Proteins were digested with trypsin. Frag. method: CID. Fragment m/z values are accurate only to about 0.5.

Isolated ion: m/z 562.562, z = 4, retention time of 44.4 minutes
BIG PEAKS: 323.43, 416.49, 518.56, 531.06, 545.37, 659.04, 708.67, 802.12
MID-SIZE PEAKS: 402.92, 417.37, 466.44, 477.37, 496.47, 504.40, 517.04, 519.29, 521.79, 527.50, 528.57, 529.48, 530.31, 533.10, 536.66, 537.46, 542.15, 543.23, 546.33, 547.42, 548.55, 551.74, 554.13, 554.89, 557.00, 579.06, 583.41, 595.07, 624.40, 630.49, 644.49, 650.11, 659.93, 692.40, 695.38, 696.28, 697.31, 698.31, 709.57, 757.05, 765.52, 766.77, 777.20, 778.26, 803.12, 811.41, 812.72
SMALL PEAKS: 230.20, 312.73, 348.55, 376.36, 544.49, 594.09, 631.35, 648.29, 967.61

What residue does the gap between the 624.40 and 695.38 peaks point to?
For a gap of 70.98, the match is alanine (A), with residue mass 71.04.

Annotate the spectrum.
312.73: b3++; 323.43: y3++; 416.49: y5++ or b5++; 466.44: b6++; 518.56: y11+++; 531.06: b7++; 542.15: y12+++; 624.40: b3; 644.49: b9++; 659.04: y9++; 695.38: b4; 696.28: b4 13C; 708.67: y10++ or b10++; 777.20: y11++; 802.12: b12++; 812.72: y12++

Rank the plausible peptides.
[TMT6plex]-EHQAHVENLEADIK[TMT6plex]R (0.99)

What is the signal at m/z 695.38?
Peak at m/z 695.38, assigned b4: the first 4 residues (EHQA), charge 1+.